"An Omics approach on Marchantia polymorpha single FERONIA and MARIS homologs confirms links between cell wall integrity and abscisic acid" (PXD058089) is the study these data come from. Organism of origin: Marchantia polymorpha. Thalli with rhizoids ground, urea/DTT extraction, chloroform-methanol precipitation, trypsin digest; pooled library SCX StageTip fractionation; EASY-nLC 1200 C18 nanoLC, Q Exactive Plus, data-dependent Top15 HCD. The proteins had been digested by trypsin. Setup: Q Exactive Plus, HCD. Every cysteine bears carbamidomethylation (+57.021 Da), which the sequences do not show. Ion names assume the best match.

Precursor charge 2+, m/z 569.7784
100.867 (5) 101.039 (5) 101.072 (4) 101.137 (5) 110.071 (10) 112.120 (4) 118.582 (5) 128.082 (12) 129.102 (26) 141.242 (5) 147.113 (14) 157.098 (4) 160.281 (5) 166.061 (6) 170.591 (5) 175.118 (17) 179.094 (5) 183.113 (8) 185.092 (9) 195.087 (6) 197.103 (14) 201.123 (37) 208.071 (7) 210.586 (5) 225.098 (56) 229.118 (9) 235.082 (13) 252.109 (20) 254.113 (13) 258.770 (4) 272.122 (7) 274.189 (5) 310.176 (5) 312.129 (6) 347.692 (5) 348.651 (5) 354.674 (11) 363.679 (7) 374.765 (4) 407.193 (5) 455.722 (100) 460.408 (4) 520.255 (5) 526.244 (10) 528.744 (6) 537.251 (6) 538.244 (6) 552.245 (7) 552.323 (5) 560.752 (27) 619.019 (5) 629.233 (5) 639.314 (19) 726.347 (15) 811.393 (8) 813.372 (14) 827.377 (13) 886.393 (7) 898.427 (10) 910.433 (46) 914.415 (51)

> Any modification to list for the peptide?
Negative.

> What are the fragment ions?
175.118 y1 +R; 639.314 y5; 726.347 y6 +S; 363.679 y6^2; 813.372 y7 +S; 407.193 y7^2; 910.433 y8 +P; 455.722 y8^2; 229.118 b2 +EV; 354.674 y6-H2O^2; 201.123 a2; 254.113 internal PSS-H2O; 272.122 internal PSS; 110.071 immonium H

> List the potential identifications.
EVPSSPTHER - confident

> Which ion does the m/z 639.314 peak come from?
The ion observed at m/z 639.314 is y5. It represents the last 5 residues (PTHER), charge 1+.